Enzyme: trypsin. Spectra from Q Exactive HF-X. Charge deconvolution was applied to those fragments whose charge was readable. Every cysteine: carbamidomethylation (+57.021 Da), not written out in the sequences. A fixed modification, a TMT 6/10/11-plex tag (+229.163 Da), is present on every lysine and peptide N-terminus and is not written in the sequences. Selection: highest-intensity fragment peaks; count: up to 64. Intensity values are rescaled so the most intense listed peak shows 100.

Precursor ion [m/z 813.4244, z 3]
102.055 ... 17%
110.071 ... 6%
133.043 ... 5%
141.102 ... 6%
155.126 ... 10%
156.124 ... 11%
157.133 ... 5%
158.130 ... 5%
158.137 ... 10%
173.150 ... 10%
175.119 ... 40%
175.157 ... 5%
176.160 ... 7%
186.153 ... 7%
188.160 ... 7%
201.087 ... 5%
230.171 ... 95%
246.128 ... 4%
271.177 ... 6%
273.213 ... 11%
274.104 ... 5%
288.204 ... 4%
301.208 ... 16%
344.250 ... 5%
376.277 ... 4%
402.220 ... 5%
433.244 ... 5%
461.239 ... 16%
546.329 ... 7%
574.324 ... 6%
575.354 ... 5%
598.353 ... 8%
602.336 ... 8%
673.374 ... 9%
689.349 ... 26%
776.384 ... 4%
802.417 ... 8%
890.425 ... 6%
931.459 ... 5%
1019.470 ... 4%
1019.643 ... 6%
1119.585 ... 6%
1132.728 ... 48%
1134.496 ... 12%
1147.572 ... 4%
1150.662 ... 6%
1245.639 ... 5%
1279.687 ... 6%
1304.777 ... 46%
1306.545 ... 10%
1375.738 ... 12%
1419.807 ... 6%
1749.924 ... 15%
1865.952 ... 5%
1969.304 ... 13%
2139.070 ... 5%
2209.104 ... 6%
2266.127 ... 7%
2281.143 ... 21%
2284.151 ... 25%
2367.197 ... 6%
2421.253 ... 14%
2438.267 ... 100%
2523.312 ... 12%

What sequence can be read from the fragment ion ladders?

Precursor m/z = 813.4244, charge = 3+, neutral mass = 2437.251 Da.

y ions read from the C-terminal end; the starting point is water plus a proton (19.018):
y1 175.119: +156.101 = R
y2 288.204: +113.085 = L/I
y? 575.354: +287.150 = a gap that may be M + R (this step gives no order)
y? 1019.643: +444.289 = a gap that may be K(+229.16) + S (this step gives no order)
y? 1132.728: +113.085 = L/I
y? 1304.777: +172.049 = a gap that may be D + G (this step gives no order)
y? 1419.807: +115.030 = D
y? 1749.924: +330.117 = an unassigned stretch
From the last y ion to the whole peptide (MH+): 688.33 = an unassigned stretch

From the N-terminus, the b series, with one proton (1.007) as its origin:
b1 301.208: +300.201 = A with the terminal +229.16
b2 461.239: +160.031 = C(+57.02)
b3 574.324: +113.085 = L/I
b4 689.349: +115.025 = D
b5 776.384: +87.035 = S
b6 890.425: +114.041 = N
b7 1019.470: +129.045 = E
b8 1134.496: +115.026 = D
b10 1306.545: +172.049 = a gap that may be D + G (this step gives no order)

The steps fix ACLDSNED[172.049 Da]L[444.289 Da][287.150 Da]LR, where a mass stands for residues that they leave open. I and L are not distinguished.

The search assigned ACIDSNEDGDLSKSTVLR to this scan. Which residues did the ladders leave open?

The gap of 172.049 is GD, calculated 172.048.
The gap of 444.289 is SK(tmt), calculated 444.290.
The gap of 287.150 is STV, calculated 287.148.
Calculated mass 2437.252 Da; observed 2437.251 Da.

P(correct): 99%
Peaks accounted for:
102.055,immonium E
133.043,immonium C(cam)
175.119,y1
230.171,tag ion
271.177,y2-NH3
273.213,a1
288.204,y2
301.208,b1
433.244,a2
461.239,b2
546.329,a3
574.324,b3
575.354,y5
689.349,b4
776.384,b5
890.425,b6
1019.470,b7
1019.643,y7
1132.728,y8
1134.496,b8
1304.777,y10
1306.545,b10
1419.807,y11
1749.924,y14
2438.267,precursor